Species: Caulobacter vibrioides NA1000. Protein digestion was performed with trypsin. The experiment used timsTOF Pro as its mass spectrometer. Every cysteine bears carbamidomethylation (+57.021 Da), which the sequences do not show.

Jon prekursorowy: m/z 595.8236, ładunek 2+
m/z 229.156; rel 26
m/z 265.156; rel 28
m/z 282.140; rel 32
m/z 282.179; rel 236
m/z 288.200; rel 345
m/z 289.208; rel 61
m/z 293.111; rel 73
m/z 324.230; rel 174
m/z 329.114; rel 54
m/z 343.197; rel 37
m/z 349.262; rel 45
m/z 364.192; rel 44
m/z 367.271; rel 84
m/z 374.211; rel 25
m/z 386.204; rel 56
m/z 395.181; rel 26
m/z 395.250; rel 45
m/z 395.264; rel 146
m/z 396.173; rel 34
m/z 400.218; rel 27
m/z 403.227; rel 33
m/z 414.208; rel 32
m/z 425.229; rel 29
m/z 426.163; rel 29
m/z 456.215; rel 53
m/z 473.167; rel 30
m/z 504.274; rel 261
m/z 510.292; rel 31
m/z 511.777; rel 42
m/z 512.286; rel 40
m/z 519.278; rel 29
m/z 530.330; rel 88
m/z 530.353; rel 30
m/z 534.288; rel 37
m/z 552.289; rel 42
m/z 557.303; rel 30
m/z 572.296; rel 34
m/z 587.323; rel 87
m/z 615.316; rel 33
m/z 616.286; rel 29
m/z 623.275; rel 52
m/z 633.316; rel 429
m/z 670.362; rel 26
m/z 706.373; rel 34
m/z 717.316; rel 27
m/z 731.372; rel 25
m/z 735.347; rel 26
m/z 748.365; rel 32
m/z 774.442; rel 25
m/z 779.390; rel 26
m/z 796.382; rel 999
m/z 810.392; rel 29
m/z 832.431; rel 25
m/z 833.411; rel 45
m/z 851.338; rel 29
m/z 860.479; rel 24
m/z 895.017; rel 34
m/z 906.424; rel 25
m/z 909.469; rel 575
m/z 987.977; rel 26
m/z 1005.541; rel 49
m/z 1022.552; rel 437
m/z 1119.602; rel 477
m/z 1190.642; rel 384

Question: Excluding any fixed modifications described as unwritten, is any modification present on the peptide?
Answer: The answer is no.

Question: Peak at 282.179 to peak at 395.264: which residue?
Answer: Gap of 113.085 observed, consistent with residue mass 113.084 for leucine or isoleucine (L/I).

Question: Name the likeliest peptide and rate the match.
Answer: APLLYETDLR - secure, 99%

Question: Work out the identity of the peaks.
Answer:
282.179 → b3
288.200 → y2
293.111 → int. YE
324.230 → int. PLL
367.271 → a4
386.204 → y3-17
395.264 → b4
403.227 → y3
504.274 → y4
511.777 → y8^2
519.278 → int. LLYE
615.316 → y5-18
616.286 → y5-17
633.316 → y5
796.382 → y6
909.469 → y7
1005.541 → y8-17
1022.552 → y8
1119.602 → y9
1190.642 → parent

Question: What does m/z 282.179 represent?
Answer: The peak at m/z 282.179 is assigned to b3, which represents the first 3 residues (APL), charge 1+.